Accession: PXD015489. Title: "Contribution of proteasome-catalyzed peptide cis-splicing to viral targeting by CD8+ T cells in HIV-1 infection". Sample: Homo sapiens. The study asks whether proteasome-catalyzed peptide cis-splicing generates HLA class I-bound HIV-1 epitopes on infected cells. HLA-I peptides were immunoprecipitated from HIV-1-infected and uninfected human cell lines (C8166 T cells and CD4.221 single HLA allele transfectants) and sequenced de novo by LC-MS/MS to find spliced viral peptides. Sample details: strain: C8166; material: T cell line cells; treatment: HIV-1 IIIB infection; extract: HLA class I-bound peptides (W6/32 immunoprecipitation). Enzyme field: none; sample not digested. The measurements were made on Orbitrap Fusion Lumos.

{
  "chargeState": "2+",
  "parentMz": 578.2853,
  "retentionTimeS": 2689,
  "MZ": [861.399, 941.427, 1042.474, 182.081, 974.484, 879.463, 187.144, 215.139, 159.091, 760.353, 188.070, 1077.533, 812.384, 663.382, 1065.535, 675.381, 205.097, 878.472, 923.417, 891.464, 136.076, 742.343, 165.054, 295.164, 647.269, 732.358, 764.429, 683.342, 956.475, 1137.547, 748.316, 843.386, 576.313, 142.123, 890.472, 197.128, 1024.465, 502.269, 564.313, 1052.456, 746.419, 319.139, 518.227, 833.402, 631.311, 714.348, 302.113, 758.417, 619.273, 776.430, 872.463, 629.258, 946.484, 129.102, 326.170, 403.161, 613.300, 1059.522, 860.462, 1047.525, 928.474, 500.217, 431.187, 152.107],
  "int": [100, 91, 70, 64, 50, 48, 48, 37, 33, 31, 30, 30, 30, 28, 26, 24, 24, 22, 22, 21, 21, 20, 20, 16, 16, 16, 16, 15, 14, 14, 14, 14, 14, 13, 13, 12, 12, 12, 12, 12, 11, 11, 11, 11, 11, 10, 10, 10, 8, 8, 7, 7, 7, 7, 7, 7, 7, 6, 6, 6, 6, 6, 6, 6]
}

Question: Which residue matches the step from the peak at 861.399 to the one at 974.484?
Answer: Gap: 113.085 | Match: leucine or isoleucine (L/I) | Residue mass: 113.084

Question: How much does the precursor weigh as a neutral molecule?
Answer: 1154.556 Da, calculated as (m/z − 1.00728) × 2.

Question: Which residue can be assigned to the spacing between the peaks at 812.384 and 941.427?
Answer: Taking the difference yields 129.043, in agreement with glutamate (E), residue mass 129.043.

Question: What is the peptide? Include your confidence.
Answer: LTEEKMELY
Confidence: 0.99

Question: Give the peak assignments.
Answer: 136.076 (Imm-Y) | 182.081 (y1) | 187.144 (a2) | 197.128 (b2-H2O) | 215.139 (b2) | 295.164 (y2) | 326.170 (b3-H2O) | 502.269 (int. KMEL) | 518.227 (int. EEKM) | 683.342 (y5) | 714.348 (b6-H2O) | 732.358 (b6) | 812.384 (y6) | 833.402 (a7) | 843.386 (b7-H2O) | 861.399 (b7) | 923.417 (y7-H2O) | 941.427 (y7) | 946.484 (a8) | 956.475 (b8-H2O) | 974.484 (b8) | 1024.465 (y8-H2O) | 1042.474 (y8)

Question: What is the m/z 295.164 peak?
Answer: m/z 295.164 is y2: the last 2 residues (LY), charge 1+.

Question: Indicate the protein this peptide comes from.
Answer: DNA polymerase zeta catalytic subunit (REV3L, O60673), residues 1006 to 1014.

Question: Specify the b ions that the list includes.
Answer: b2, b6, b7 and b8.